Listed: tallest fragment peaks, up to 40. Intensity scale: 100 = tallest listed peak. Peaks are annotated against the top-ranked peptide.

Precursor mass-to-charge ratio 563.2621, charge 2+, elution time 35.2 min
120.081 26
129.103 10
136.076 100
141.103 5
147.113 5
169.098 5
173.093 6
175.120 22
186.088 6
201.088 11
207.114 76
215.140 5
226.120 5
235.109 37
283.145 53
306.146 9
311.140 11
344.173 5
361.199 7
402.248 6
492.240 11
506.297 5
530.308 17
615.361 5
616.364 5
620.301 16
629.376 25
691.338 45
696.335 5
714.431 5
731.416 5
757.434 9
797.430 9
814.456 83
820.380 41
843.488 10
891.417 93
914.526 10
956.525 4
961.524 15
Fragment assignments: Y immonium 136.076, internal AE-CO 173.093, y1 175.120, internal AE 201.088, a2 207.114, b2 235.109, b3 306.146, y2-NH3 344.173, y2 361.199, y3 492.240, y4 620.301, y5 691.338, y6 820.380, y7 891.417
Proposed peptide: AYAEAQMWR
Estimated confidence: secure
Error: +2.1 ppm
Intensity explained: 58%
Backbone bonds with an ion: 7 of 8
Precursor neutral mass: 1124.510 Da
Order not fixed by the main ion series: A1-Y2

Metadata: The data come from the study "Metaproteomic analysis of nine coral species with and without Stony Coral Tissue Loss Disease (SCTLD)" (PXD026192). Recorded for this sample: organism: Pseudodiploria strigosa; material: coral nubbin (tissue with skeleton). The sample was digested using trypsin. For these measurements the instrument was Orbitrap Fusion Lumos.